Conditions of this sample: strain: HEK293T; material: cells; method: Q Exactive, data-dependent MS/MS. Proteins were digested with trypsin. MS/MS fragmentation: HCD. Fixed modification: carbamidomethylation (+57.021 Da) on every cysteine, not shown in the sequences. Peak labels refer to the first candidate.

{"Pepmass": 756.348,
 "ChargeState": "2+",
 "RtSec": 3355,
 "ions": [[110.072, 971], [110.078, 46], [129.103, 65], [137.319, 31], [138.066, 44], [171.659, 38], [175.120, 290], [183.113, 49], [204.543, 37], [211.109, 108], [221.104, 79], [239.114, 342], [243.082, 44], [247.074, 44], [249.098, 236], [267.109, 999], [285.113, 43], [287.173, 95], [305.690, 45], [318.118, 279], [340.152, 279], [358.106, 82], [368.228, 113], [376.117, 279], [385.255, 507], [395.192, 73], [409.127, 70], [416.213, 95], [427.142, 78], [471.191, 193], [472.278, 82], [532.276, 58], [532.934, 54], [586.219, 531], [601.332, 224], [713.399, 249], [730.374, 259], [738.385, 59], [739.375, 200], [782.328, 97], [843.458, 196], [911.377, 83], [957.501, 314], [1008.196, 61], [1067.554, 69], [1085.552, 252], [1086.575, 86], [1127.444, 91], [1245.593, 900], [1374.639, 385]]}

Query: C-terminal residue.
Arginine, symbol R.

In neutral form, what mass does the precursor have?
From (m/z − 1.00728) × 2 we get 1510.681 Da.

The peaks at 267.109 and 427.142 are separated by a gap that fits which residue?
It works out to 160.033, which fits cysteine (C) with carbamidomethylation (residue mass 160.031).

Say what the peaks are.
175.12 [y1]; 385.26 [y3]; 601.33 [y5]; 730.37 [y6]; 843.46 [y7]; 957.50 [y8]; 1085.55 [y9]; 1245.59 [y10]; 1374.64 [y11]; 267.11 [b2]; 427.14 [b3]; 782.33 [b6]; 911.38 [b7]; 1127.44 [b9]; 368.23 [y3-NH3]; 1067.55 [y9-H2O]; 249.10 [b2-H2O]; 409.13 [b3-H2O]; 239.11 [a2]; 110.07 [H immonium]

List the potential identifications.
#1 HECQNLESEPIR (confidence 0.99)

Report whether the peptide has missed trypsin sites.
Missed sites: 0.